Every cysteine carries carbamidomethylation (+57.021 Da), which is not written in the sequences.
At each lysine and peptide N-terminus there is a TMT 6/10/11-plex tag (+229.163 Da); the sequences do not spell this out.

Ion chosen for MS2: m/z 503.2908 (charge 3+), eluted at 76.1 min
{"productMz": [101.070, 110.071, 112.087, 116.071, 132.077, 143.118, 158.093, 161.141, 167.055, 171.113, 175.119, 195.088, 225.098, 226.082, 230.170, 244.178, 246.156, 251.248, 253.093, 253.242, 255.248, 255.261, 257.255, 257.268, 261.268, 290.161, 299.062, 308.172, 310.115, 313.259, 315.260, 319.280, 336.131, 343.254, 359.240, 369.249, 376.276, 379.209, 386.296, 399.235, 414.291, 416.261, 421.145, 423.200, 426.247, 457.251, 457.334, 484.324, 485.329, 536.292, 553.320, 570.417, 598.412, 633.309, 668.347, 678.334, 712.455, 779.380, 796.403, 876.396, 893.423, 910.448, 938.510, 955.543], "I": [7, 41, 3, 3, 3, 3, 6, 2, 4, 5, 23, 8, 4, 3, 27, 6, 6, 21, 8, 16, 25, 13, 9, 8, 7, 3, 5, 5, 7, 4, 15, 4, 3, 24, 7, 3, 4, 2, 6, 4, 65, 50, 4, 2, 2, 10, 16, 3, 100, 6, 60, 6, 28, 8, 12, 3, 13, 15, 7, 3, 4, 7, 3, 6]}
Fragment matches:
m/z 175.119: y1 +R
m/z 246.156: y2 +A
m/z 359.240: y3 +L
m/z 416.261: y4 +G
m/z 553.320: y5 +H
m/z 668.347: y6 +D
m/z 796.403: y7 +Q
m/z 910.448: y8 +N
m/z 343.254: b1 +I
m/z 414.291: b2 +A
m/z 485.329: b3 +A
m/z 598.412: b4 +L
m/z 712.455: b5 +N
m/z 955.543: b7 +QD
m/z 158.093: y1-NH3
m/z 399.235: y4-NH3
m/z 536.292: y5-NH3
m/z 779.380: y7-NH3
m/z 893.423: y8-NH3
m/z 938.510: b7-NH3
m/z 315.260: a1
m/z 386.296: a2
m/z 457.334: a3
m/z 570.417: a4
m/z 143.118: int GL-CO
m/z 171.113: int GL
m/z 195.088: int HG
m/z 225.098: int DH-CO
m/z 253.093: int DH
m/z 308.172: int HGL
m/z 310.115: int DHG
m/z 379.209: int HGLA
m/z 423.200: int DHGL
m/z 101.070: imm(Q)
m/z 110.071: imm(H)
m/z 112.087: imm(R-NH3)
m/z 230.170: cleaved tag
Match: IAALNQDHGLAR
Estimated confidence: confident
Also possible: none found
PTMs: only the fixed ones; Formula: C62[13C]4H111N20[15N]O19; Theoretical neutral mass: 1506.8470 Da; Share of listed intensity explained: 77%; Bonds covered: 11 of 11; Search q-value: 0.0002; Neutral mass: 1506.851 Da; Residues whose order the peaks leave open: none

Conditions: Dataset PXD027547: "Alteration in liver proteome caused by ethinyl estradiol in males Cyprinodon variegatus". The sample was sourced from Cyprinodon variegatus. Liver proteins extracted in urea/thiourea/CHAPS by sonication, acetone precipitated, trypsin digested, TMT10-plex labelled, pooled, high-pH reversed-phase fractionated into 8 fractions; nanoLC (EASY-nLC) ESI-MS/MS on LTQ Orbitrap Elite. The sample: run type: fraction series; material: liver; sex: male; TMT mix: 5 ethinyl estradiol 100 ng/L pools and 5 solvent control (DMSO) pools; time: 7 days exposure. Enzyme: trypsin. Analysis was carried out on LTQ Orbitrap Elite.